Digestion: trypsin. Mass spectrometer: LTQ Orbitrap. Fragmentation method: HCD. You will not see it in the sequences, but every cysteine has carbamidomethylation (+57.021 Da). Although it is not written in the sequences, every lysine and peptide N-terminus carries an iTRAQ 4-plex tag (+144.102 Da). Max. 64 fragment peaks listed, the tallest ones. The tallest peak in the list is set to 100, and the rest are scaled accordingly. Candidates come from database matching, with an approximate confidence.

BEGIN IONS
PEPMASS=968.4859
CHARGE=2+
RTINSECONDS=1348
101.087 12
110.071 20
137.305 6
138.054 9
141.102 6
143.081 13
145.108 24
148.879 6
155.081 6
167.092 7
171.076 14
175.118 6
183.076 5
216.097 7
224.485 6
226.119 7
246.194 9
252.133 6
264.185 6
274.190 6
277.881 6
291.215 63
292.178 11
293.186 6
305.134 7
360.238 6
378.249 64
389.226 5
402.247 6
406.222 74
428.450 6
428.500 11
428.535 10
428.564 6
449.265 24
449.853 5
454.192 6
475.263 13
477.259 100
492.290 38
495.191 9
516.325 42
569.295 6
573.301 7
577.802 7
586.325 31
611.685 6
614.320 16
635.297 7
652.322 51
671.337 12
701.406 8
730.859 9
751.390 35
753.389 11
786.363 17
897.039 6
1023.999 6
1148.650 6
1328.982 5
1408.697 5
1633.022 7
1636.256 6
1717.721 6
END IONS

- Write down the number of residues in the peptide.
  A total of 15 residues.

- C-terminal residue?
  Lysine (K).

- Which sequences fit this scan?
  FNAHGDANTIVCNSK (very high, 99%)

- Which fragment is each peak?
  * 110.071 = imm. H
* 145.108 = cleaved tag
* 216.097 = NT internal
* 264.185 = a1
* 274.190 = y1-NH3
* 291.215 = y1
* 292.178 = b1
* 360.238 = y2-H2O
* 378.249 = y2
* 406.222 = b2
* 449.265 = a3
* 475.263 = y3-NH3
* 477.259 = b3
* 492.290 = y3
* 586.325 = a4
* 614.320 = b4
* 635.297 = y4-NH3
* 652.322 = y4
* 671.337 = b5
* 751.390 = y5
* 786.363 = b6

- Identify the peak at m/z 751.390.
  The signal at m/z 751.390 corresponds to y5, namely the last 5 residues (VCNSK), charge 1+.

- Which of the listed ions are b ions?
  b1, b2, b3, b4, b5 and b6.